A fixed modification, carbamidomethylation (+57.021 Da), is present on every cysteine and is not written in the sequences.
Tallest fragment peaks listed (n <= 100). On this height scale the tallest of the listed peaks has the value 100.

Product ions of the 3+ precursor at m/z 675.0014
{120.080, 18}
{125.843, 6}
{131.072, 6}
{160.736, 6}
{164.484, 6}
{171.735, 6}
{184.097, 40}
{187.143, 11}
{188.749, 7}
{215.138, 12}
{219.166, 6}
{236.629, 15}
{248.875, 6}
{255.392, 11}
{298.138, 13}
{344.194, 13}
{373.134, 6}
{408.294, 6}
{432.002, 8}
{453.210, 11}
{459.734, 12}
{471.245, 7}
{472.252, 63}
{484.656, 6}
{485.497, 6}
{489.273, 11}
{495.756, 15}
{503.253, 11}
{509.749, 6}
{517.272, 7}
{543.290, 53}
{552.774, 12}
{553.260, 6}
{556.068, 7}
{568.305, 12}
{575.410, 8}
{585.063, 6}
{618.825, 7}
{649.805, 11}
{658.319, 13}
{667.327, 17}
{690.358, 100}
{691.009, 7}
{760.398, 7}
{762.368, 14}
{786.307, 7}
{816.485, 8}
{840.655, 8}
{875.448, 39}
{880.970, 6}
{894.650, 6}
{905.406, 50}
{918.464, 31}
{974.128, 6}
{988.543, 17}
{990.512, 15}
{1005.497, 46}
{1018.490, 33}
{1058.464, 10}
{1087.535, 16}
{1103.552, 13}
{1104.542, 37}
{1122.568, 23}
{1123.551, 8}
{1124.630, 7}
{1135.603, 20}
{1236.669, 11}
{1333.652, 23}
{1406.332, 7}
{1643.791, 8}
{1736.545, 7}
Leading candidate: FDDRVTGNISK[Succinyl]FAPEAR - 90%
Calculated mass: 2021.9807 Da
Backbone bonds with an ion: 6 of 16
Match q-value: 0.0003
Protein: Acetolactate synthase catalytic subunit, mitochondrial (ILV2, P07342)
Residues: 377-393
Taxon: Saccharomyces cerevisiae
Precursor neutral mass: 2021.982 Da
Fragment annotation: 690.358 = y6; 472.252 = y4; 543.290 = y5; 905.406 = b8; 1005.497 = y8; 1018.490 = b9; 918.464 = y7; 1333.652 = b11; 120.080 = F immonium; 667.327 = b11(2+); 1087.535 = b10-18; 236.629 = y4(2+); 298.138 = int APE; 658.319 = b11-18(2+); 459.734 = y7(2+); 453.210 = b8(2+); 503.253 = y8(2+); 553.260 = b10(2+); 509.749 = b9(2+)

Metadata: The sample originates from Saccharomyces cerevisiae. Experimental condition: material: mitochondria (mitoplasts); genotype: wild type; extract: anti-succinyllysine enrichment. Cleaved with trypsin. Fragment spectra were generated by HCD and measured on LTQ Orbitrap Elite.